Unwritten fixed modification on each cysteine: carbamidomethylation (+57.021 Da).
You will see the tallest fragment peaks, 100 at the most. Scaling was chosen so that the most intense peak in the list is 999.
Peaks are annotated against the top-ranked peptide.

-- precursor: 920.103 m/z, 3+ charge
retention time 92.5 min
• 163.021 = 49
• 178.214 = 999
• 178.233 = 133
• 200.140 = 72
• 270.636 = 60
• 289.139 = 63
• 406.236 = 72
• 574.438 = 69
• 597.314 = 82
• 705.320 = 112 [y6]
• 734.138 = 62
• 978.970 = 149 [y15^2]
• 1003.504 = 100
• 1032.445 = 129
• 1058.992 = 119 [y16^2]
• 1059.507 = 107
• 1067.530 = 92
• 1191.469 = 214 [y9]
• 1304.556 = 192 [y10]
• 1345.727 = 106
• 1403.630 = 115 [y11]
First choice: EVNLWCPTLK(+114.04)VLCYYGSQEER - 0.90
Elemental formula: C121H184N32O38S2
Calculated monoisotopic mass: 2757.2891 Da
Bond coverage: 6 of 20
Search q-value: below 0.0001
Observed mass: 2757.287 Da

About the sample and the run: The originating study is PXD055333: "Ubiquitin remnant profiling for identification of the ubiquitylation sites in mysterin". Species of origin: Homo sapiens. Sample details: strain: HEK293T; material: cells; genotype: mysterin wild type overexpression; extract: K-ε-GG ubiquitin remnant peptide enrichment. The peptides result from digestion with trypsin. Instrument and fragmentation method: Orbitrap Fusion Lumos, HCD.